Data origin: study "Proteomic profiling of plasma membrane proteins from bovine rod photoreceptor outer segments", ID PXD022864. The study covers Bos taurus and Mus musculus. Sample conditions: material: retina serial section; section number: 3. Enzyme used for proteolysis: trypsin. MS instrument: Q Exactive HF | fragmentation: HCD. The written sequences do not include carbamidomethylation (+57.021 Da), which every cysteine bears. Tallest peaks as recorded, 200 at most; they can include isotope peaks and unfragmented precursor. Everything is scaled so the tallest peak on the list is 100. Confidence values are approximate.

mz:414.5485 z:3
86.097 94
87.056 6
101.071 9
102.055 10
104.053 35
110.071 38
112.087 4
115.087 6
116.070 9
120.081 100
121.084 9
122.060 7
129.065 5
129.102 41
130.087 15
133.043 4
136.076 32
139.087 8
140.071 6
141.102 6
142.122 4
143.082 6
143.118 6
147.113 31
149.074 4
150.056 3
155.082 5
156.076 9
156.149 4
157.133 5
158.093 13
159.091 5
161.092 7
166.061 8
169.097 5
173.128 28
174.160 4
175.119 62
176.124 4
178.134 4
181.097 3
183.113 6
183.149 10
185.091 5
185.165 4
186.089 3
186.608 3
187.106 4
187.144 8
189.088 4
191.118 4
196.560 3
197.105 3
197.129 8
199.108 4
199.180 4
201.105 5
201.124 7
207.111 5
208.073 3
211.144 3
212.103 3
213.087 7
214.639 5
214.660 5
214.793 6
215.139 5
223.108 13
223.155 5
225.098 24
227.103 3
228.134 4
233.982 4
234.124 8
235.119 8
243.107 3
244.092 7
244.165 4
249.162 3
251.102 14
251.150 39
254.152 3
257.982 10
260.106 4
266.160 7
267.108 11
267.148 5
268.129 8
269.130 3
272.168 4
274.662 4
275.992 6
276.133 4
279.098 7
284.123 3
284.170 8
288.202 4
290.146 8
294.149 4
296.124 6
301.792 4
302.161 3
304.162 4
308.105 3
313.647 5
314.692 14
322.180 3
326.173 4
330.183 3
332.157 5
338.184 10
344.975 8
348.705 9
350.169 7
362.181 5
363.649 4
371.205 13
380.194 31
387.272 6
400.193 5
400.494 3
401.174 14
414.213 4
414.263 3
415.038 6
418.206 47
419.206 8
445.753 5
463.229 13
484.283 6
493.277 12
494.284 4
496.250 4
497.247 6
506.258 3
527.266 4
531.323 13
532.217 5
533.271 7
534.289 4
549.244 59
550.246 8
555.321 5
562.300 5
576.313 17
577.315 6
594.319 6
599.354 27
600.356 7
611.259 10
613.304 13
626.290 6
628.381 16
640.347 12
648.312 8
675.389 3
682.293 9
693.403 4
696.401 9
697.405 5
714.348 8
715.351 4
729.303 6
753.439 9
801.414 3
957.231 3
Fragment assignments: 175.119: y1 +R | 290.146: y2 +D | 418.206: y3 +Q | 549.244: y4 +M | 648.312: y5 +V | 496.250: y8++ +ELT | 251.150: b2 +LH | 380.194: b3 +E | 493.277: b4 +L | 594.319: b5 +T | 158.093: y1-NH3 | 400.193: y3-H2O | 401.174: y3-NH3 | 532.217: y4-NH3 | 362.181: b3-H2O | 576.313: b5-H2O | 223.155: a2 | 86.097: Imm-L/I | 101.071: Imm-Q | 102.055: Imm-E | 104.053: Imm-M | 110.071: Imm-H | 112.087: Imm-R-NH3 | 176.124: y1 13C | 419.206: y3 13C | 494.284: b4 13C | 550.246: y4 13C | 577.315: b5-H2O 13C
ID: LHELTVMQDR (confidence 0.99)
PTMs: none; Theoretical neutral mass: 1240.6234 Da; Matched intensity: 35%; Backbone bonds with an ion: 8 of 9